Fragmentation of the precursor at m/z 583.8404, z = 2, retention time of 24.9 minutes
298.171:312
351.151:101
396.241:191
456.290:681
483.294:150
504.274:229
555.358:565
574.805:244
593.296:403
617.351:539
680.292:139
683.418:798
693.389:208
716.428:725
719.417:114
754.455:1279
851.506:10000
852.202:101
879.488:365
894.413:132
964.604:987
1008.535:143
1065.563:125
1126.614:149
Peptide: TTIPAQVPLAR (prob. 99%)
Modifications: none
Molecular formula: C52H91N15O15
Theoretical neutral mass: 1165.6819 Da
Error: -13.4 ppm
Bond coverage: 5 of 10
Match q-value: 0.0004
Source protein: histone deacetylase (PDIGIT_LOCUS7996, A0A9W4UHR0)
Protein positions: 395-405
Neutral mass: 1165.666 Da
Specificity: one end was not made by the enzyme
Order taken from the database: T1-I3, P8-R11
Peak annotations: 298.171 is b3-H2O, 456.290 is y4, 555.358 is y5, 683.418 is y6, 693.389 is b7-H2O, 754.455 is y7, 851.506 is y8

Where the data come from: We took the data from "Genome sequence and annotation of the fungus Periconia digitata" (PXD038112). In terms of species, the sample is from Periconia digitata. Sample details: strain: Y3 (CNCM I-4278); material: mycelium. Enzyme used for proteolysis: trypsin. Data were collected on timsTOF Pro.